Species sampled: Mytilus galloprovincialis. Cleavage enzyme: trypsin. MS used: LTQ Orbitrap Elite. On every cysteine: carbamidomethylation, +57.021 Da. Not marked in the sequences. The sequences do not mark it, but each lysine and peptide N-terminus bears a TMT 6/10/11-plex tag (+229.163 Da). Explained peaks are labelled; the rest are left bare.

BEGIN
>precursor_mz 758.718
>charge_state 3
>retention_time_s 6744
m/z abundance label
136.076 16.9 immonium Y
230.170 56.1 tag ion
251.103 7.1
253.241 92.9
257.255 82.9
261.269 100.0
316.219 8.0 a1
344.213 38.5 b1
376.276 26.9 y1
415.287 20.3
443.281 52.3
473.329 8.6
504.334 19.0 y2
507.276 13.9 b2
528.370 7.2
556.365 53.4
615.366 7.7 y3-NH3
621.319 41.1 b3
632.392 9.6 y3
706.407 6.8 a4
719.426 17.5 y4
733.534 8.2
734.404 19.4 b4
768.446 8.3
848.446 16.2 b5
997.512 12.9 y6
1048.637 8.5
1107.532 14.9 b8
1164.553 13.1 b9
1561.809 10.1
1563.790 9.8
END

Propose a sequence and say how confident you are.
NYNLNSGDGIDYSQQK [very high, 99%]

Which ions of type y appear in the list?
y1, y2, y3, y4 and y6.

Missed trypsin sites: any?
Missed cleavages: none.

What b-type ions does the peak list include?
b1, b2, b3, b4, b5, b8 and b9.

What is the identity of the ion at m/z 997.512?
You are looking at y6 at m/z 997.512, which corresponds to the last 6 residues (DYSQQK), charge 1+.